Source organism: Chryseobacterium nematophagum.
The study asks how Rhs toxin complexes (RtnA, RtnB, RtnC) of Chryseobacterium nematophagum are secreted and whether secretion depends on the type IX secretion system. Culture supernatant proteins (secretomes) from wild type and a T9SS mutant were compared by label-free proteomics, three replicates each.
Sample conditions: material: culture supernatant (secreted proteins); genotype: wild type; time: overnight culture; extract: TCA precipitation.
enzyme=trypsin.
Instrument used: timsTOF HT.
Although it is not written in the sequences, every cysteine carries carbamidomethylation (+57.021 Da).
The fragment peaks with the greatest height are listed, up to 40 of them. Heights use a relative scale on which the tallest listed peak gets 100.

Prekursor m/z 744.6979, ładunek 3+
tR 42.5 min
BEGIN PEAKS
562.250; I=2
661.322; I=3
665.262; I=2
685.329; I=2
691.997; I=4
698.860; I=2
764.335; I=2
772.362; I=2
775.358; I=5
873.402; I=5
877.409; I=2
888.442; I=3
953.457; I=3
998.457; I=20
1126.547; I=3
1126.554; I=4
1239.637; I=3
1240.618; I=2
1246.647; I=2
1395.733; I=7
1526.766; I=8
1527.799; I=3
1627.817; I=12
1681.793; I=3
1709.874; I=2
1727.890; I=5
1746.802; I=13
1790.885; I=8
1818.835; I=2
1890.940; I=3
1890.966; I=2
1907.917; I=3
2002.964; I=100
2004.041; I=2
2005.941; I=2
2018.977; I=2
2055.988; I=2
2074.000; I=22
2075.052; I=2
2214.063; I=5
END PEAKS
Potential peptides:
1) GTAPDYTMGVIKPESYEAFR (confidence 99%)
Modifications: none
Theoretical neutral mass: 2231.0569 Da
Precursor error: +6.7 ppm
Intensity explained: 70%
Backbone bonds with an ion: 12 of 19
What each peak is:
y5 685.329
y6 772.362
y8 998.457
y9 1126.554
y10 1239.637
y12 1395.733
y13 1526.766
y14 1627.817
y15 1790.885
y16^2 953.457
y17 2002.964
y18 2074.000
y18-H2O 2055.988
internal-PDYTMG 665.262